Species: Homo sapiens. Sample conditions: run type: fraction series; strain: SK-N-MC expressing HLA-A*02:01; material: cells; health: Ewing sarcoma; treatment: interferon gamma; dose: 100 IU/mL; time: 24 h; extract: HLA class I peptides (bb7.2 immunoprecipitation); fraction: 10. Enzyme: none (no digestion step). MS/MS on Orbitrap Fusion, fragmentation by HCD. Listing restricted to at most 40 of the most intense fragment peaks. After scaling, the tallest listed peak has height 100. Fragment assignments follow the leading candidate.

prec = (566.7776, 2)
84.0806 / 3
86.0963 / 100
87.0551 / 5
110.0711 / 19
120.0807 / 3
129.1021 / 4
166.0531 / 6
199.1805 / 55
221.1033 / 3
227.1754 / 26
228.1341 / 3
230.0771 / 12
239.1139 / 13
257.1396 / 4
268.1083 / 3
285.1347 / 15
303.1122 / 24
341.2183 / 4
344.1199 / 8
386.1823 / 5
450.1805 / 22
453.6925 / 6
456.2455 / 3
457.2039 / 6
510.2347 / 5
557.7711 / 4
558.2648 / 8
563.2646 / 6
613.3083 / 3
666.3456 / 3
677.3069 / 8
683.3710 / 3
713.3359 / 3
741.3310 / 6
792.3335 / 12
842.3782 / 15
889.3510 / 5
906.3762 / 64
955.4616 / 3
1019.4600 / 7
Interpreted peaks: 86.0963 Imm-L/I; 87.0551 Imm-N; 110.0711 Imm-H; 120.0807 Imm-F; 166.0531 y1; 199.1805 a2; 227.1754 b2; 228.1341 int. LN; 230.0771 int. ND; 239.1139 y2-CH4SO; 257.1396 int. FH-CO; 285.1347 int. FH; 303.1122 y2; 341.2183 b3; 344.1199 int. NDN; 386.1823 y3-CH4SO; 450.1805 y3; 453.6925 y7 2+; 456.2455 b4; 457.2039 int. LNDN; 510.2347 y8 2+; 557.7711 precursor-H2O 2+; 558.2648 precursor-NH3 2+; 563.2646 y4; 613.3083 y5-CH4SO; 666.3456 b6-NH3; 677.3069 y5; 683.3710 b6; 792.3335 y6; 842.3782 y7-CH4SO; 889.3510 y7-NH3; 906.3762 y7; 955.4616 y8-CH4SO; 1019.4600 y8
Potential peptides:
#1 LLNDNIFHM(+15.99) (99%)
Formula: C50H77N13O15S
Mass error: +2.1 ppm
Bond coverage: 8 of 8
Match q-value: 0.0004
From protein: Retinoblastoma-associated protein (RB1, P06400)
Position in protein: 476-484
Organism: Homo sapiens
Measured neutral mass: 1131.541 Da
Residues whose order the peaks leave open: none